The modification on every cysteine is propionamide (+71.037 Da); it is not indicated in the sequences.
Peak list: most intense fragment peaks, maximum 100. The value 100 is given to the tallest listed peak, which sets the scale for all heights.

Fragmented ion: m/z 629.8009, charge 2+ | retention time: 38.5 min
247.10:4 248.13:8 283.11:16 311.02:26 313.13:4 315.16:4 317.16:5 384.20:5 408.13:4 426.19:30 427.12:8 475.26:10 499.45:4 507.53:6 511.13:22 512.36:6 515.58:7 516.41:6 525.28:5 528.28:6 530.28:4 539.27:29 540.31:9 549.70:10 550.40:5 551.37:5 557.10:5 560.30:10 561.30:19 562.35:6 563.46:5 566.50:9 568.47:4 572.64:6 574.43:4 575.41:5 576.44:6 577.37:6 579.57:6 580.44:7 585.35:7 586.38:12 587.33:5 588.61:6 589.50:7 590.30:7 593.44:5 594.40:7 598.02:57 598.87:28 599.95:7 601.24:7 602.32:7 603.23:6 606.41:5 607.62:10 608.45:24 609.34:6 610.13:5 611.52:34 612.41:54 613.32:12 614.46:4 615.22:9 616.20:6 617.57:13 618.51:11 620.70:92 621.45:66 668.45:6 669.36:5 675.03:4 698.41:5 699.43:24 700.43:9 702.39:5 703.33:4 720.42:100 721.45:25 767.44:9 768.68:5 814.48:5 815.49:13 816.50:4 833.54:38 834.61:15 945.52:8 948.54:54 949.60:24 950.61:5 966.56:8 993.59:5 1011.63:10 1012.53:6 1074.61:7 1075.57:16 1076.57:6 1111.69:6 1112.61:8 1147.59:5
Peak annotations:
ion	m/z
y2 +TK	248.13
y4 +NI	475.26
y5 +T	576.44
y7 +SG	720.42
y8 +I	833.54
y9 +D	948.54
y10 +Y	1111.69
b2 +M[+15.9949]Y	311.02
b3 +D	426.19
b4 +I	539.27
b9	1011.63
b10 +T	1112.61
y7-H2O	702.39
y8-H2O	815.49
b3-H2O	408.13
a2	283.11
prec-H2O²⁺	620.70
b3 iso1	427.12
b4 iso1	540.31
y7 iso1	721.45
y8 iso1	834.61
y9 iso1	949.60
b9 iso1	1012.53
Candidate: M[+15.9949]YDISGTNITK
ID confidence: 0.99
Mods: oxidation on M1
Chemical formula: C53H87N13O20S
Matched intensity: 41%
Cleavages seen: 8 of 10
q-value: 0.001
Precursor neutral mass: 1257.587 Da

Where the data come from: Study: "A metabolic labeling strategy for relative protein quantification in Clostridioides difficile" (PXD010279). The sample originates from Clostridioides difficile 630. The sample was digested using trypsin. Instrument: LTQ Orbitrap Velos (fragmentation by CID). Low-resolution MS/MS; allow 0.5 m/z on fragment masses.